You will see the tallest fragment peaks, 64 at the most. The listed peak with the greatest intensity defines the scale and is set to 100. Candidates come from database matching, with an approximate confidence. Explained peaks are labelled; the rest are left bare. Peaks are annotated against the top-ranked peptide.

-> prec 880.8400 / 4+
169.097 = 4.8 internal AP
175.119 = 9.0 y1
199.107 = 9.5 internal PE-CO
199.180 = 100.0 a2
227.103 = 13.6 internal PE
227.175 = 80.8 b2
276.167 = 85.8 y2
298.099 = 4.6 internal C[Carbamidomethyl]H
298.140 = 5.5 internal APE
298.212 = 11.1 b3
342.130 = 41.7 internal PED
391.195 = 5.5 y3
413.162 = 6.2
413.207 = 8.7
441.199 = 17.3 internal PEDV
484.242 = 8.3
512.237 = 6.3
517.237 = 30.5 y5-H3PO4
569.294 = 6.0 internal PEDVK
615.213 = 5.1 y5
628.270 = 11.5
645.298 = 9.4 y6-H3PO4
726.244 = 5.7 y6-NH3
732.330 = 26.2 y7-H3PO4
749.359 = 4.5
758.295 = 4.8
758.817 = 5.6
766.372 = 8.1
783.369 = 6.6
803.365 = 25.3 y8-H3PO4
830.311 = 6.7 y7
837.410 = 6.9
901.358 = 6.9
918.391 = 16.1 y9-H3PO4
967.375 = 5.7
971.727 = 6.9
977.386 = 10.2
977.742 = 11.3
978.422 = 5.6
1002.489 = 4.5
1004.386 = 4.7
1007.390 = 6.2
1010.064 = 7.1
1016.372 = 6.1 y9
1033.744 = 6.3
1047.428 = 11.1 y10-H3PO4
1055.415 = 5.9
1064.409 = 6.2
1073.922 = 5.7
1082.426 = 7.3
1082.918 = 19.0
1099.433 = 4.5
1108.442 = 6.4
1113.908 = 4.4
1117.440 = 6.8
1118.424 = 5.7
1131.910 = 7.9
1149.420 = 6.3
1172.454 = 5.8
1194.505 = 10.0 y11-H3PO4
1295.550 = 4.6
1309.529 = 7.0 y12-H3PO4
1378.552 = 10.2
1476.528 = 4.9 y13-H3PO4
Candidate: LLAPEDVKQS[Phospho]PDEFC[Carbamidomethyl]HS[Phospho]DFEDASQGS[Phospho]DTR, probability 0.80
Measured neutral mass: 3519.331 Da

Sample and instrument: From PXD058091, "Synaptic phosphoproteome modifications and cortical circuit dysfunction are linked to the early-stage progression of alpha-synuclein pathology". Sample species: Mus musculus. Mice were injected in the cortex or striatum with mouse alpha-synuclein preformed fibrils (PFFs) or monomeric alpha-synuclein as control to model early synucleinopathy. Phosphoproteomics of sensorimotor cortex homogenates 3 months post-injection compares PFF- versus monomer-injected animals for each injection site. Experimental condition: strain: C57; material: sensorimotor cortex homogenate; treatment: monomeric alpha-synuclein (control); time: 3 months post-injection; extract: phosphopeptide enrichment (PolyMAC). Digest: trypsin. Spectra from Orbitrap Fusion Lumos, fragmentation method HCD.